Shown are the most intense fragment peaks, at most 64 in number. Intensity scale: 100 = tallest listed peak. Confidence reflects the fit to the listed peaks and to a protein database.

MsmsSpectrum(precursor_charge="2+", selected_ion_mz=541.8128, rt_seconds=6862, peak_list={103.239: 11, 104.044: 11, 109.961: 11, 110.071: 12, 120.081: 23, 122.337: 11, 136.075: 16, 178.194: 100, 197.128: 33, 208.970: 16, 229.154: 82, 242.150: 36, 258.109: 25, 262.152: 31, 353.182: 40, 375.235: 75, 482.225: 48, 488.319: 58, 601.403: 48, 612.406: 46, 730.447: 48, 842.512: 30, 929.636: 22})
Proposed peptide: (-17.03)-QIQELIISR
Certainty: confident
Calculated mass: 1081.6132 Da
Intensity explained: 53%
Bonds covered: 5 of 8
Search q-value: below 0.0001
Protein match: Dual serine/threonine and tyrosine protein kinase (DSTYK, Q6XUX3)
Residues: 463-471
Protein's organism: Homo sapiens
Ions assigned: y3 (375.235) | y4 (488.319) | y5 (601.403) | b4 (482.225) | y6 (730.447) | b3 (353.182) | internal-IQ (242.150) | a2 (197.128) | y2 (262.152) | internal-QE (258.109)

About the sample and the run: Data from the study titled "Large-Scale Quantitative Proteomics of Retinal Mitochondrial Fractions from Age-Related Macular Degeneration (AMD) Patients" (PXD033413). Organism of origin: Homo sapiens. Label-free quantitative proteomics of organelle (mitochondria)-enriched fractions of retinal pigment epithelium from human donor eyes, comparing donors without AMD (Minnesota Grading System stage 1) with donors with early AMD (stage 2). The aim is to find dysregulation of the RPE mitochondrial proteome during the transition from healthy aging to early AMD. Conditions of this sample: material: retinal pigment epithelium, organelle-enriched fraction; clinical group: no AMD (Minnesota Grading System stage 1). Digestion was done with trypsin. The measurements were made on Orbitrap Fusion Lumos.